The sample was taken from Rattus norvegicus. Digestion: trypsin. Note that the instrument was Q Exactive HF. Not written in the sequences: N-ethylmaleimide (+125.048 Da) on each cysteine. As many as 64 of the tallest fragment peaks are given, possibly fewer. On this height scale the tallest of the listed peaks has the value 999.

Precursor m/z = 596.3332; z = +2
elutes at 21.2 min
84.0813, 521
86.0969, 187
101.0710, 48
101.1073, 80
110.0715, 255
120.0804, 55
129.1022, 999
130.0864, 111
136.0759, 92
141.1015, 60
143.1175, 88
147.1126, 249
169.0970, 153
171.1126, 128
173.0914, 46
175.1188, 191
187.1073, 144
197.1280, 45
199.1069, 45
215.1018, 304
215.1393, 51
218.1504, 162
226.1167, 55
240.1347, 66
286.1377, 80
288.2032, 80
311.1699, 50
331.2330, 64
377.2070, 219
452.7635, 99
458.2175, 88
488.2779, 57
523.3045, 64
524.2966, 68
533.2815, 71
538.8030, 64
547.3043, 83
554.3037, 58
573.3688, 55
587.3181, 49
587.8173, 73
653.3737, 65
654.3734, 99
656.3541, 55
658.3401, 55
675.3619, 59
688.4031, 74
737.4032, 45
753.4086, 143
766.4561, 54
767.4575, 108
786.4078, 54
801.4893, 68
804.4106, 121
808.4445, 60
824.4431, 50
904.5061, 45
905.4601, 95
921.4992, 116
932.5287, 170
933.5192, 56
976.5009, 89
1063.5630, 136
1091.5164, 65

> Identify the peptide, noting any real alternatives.
KMMLDLNKAK, confident

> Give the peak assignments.
84.0813: imm K-NH3, 86.0969: imm L/I, 101.1073: a1, 129.1022: y1-H2O, 130.0864: y1-NH3, 147.1126: y1, 218.1504: y2, 573.3688: y5, 587.3181: p-H2O++, 587.8173: p-NH3++, 688.4031: y6, 801.4893: y7, 932.5287: y8, 1063.5630: y9
Likely also present: VDATEQTDLAK, 2+, precursor 595.80. Ions: 215.1018: b2, 286.1377: b3, 331.2330: y3, 804.4106: y7, 905.4601: y8, 976.5009: y9, 1091.5164: y10